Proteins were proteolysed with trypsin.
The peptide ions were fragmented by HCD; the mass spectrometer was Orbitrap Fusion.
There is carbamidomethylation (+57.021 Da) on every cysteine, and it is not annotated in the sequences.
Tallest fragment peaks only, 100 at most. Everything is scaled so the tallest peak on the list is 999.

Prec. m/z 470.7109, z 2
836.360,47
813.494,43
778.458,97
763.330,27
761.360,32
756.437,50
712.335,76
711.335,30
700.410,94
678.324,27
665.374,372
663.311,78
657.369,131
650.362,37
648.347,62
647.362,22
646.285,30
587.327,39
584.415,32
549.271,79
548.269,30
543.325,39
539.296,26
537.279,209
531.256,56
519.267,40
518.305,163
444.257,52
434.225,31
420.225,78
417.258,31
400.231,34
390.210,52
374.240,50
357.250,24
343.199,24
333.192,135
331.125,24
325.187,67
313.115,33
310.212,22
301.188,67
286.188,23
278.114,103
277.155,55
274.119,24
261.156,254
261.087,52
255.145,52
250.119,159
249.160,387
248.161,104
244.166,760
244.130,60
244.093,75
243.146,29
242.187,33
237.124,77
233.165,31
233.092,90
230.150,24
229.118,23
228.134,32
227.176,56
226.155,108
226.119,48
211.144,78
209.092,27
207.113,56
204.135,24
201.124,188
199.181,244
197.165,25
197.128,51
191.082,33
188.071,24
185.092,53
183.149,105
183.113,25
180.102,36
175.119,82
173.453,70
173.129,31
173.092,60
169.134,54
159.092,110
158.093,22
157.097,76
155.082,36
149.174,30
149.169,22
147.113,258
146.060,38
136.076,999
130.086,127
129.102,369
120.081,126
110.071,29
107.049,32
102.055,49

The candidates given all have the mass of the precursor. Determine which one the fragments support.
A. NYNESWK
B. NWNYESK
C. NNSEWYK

Option A. b and y ions matched in the spectrum: 6 for A, 1 for B and 2 for C.

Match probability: 99%
Peak identities: y1 (147.113), y2 (333.192), y3 (420.225), y4 (549.271), y5 (663.311), b2 (278.114), y1-H2O (129.102), y1-NH3 (130.086), y4-H2O (531.256), y5-NH3 (646.285), b2-NH3 (261.087), a2 (250.119), internal-NES-H2O (313.115), internal-NES (331.125), imm(E) (102.055), imm(Y) (136.076), imm(W) (159.092)